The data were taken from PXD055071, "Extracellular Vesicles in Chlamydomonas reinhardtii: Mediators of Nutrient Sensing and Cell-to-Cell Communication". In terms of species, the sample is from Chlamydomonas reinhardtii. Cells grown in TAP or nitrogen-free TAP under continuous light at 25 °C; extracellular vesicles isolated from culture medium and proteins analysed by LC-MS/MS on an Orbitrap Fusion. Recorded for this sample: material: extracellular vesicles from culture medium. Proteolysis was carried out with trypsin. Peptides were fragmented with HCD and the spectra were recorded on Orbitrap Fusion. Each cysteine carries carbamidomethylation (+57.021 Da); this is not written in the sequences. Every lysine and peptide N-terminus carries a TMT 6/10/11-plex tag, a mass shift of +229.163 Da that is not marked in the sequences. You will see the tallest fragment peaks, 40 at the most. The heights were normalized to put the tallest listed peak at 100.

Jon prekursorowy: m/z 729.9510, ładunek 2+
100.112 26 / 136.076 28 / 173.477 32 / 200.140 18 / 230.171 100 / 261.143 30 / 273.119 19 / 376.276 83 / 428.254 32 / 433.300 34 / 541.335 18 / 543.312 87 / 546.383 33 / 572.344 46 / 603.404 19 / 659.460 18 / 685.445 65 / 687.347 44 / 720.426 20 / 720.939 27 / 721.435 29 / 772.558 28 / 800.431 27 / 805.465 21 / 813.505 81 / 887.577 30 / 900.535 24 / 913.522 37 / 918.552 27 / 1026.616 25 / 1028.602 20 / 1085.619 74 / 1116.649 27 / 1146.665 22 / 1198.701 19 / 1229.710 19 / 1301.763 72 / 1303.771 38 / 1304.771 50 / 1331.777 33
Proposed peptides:
1. LNDDLLIGK, probability 99%
Mods: only the fixed ones; Monoisotopic mass: 1457.8859 Da; Precursor error: +1.0 ppm; Matched intensity: 37%; Protein: MHD domain-containing protein (CHLRE_02g146600v5, A0A2K3E3P6); Position in protein: 223-231; Precursor neutral mass: 1457.887 Da; Residues whose order the peaks leave open: N2-D3
Annotation:
230.171,cleaved tag
376.276,y1
687.347,b4
913.522,b6
433.300,y2
546.383,y3
887.577,y6
721.435,precursor-NH3++
772.558,y5
720.939,precursor-H2O++
1116.649,y8
800.431,b5
1026.616,b7
659.460,y4